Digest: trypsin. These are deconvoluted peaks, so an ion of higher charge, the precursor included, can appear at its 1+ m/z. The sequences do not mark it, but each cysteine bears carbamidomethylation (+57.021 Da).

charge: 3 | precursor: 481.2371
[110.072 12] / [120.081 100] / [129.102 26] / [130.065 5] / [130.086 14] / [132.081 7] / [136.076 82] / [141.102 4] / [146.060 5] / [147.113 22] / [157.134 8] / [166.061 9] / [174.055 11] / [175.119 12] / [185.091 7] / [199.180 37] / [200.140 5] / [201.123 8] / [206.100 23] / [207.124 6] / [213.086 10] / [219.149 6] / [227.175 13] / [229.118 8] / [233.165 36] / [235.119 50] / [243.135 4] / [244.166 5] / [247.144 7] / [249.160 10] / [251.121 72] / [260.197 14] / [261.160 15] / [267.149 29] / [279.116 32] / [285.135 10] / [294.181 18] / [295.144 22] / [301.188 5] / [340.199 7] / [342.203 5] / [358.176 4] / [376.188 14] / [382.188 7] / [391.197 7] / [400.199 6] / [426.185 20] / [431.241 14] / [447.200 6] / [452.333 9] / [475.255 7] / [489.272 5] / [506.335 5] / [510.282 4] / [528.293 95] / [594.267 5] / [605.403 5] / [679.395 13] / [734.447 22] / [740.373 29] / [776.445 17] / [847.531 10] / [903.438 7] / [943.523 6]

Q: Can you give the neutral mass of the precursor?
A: It is 1440.689 Da, since (m/z − 1.00728) × 3 gives that value.

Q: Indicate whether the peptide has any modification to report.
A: No modification to report.

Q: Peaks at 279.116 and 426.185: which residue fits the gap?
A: Gap: 147.069 | Match: phenylalanine (F) | Residue mass: 147.068

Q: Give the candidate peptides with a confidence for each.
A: MFFLYPDPHFK, 0.99

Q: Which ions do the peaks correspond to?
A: imm(H) 110.072 | imm(F) 120.081 | y1-H2O 129.102 | y1-NH3 130.086 | imm(Y) 136.076 | y1 147.113 | int(PD-CO) 185.091 | int(PH-CO) 207.124 | int(PD) 213.086 | int(FL-CO) 233.165 | int(PH) 235.119 | a2 251.121 | int(FL) 261.160 | int(FF-CO) 267.149 | b2 279.116 | int(HF) 285.135 | y2 294.181 | int(FF) 295.144 | int(PHF) 382.188 | b3 426.185 | y3 431.241 | int(PDPH) 447.200 | y4-H2O 510.282 | y4 528.293 | int(PDPHF) 594.267 | y6 740.373 | y7 903.438

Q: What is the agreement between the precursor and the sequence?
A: The calculated m/z comes out at 481.2373, for an error of -0.4 ppm.

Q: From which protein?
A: tRNA (guanine-N(7)-)-methyltransferase (LOC118266909, A0A9R0D152, Spodoptera frugiperda), residues 130 to 140; number of other genes with the same peptide: 2.

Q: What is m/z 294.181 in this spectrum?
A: m/z 294.181 is y2: the last 2 residues (FK), charge 1+.

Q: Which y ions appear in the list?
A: y1, y2, y3, y4, y6 and y7.